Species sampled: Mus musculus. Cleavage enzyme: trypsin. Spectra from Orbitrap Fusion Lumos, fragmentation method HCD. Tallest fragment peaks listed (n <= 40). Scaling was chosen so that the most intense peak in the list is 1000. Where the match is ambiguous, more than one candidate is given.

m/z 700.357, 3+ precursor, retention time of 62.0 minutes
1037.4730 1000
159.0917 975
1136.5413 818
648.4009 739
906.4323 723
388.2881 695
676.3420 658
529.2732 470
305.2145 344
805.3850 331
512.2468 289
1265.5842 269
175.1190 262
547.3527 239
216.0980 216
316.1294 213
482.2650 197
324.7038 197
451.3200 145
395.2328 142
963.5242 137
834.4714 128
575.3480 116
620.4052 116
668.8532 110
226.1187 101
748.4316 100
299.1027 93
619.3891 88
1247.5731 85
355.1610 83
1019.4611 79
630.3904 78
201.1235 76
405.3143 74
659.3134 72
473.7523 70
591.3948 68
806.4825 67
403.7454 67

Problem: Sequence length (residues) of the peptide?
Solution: The peptide is 14 residues long.

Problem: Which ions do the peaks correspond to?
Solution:
  175.1190 y1
  529.2732 y4
  676.3420 y5
  805.3850 y6
  906.4323 y7
  1037.4730 y8
  1136.5413 y9
  1265.5842 y10
  216.0980 b2
  648.4009 b3
  324.7038 b3++
  963.5242 b5
  482.2650 b5++
  512.2468 y4-NH3
  659.3134 y5-NH3
  1019.4611 y8-H2O
  1247.5731 y10-H2O
  630.3904 b3-H2O
  473.7523 b5-NH3++
  620.4052 a3
  226.1187 internal-PQ
  316.1294 internal-WE
  355.1610 internal-PQE
  547.3527 internal-NK[TMTpro]
  591.3948 internal-K[TMTpro]W-CO
  619.3891 internal-K[TMTpro]W
  748.4316 internal-K[TMTpro]WE
  159.0917 immonium W
  305.2145 whole tag

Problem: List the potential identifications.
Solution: TNK[TMTpro]WEVMTEFPQER
ID confidence: almost certain, 99%

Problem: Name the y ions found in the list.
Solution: y1, y4, y5, y6, y7, y8, y9 and y10.

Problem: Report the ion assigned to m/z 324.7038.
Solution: The peak at m/z 324.7038 belongs to b3++, i.e. the first 3 residues (TNK), charge 2+.